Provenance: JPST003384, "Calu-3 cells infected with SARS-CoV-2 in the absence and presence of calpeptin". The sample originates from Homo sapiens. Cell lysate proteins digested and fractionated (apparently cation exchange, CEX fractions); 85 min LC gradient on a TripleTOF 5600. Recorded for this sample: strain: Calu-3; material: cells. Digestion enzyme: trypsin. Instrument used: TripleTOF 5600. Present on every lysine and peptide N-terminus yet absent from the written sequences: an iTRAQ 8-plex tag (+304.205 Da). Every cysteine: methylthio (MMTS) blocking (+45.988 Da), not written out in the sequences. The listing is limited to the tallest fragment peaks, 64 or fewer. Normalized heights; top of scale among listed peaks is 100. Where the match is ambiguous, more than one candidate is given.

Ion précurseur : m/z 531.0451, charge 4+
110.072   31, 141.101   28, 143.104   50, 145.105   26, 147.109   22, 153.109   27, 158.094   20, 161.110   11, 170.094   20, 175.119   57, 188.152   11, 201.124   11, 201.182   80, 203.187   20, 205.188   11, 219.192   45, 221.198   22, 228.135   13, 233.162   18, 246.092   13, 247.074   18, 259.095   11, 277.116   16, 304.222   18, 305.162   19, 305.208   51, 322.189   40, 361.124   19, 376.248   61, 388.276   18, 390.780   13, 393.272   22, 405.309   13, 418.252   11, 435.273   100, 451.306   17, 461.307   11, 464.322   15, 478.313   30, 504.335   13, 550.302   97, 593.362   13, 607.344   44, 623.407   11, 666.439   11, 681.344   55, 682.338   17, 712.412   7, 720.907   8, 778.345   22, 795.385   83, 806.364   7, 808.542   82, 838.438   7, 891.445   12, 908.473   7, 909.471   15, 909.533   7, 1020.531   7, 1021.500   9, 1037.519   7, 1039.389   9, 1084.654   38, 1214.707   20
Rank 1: AKFEELNMDLFR - confident, 99%
Formula: C82[13C]14H153N23[15N]2O26S | Monoisotopic mass: 2120.1550 Da | Precursor mass error: -1.7 ppm | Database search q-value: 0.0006 | Source protein: Endoplasmic reticulum chaperone BiP (HSPA5, P11021) | Location: 325-336
Interpreted peaks: 158.094 (y(1)-NH3+), 175.119 (y(1)+), 228.135 (internal-LN), 246.092 (internal-NM), 247.074 (internal-MD), 259.095 (internal-EE), 305.162 (y(2)-NH3+), 322.189 (y(2)+), 376.248 (b(1)+), 418.252 (y(3)-NH3+), 435.273 (y(3)+), 478.313 (b(3)++), 550.302 (y(4)+), 607.344 (b(5)++), 681.344 (y(5)+), 712.412 (b(7)-NH3++), 720.907 (b(7)++), 778.345 (y(6)-NH3+), 795.385 (y(6)+), 808.542 (b(2)+), 891.445 (y(7)-NH3+), 908.473 (y(7)+), 1037.519 (y(8)+), 1084.654 (b(4)+)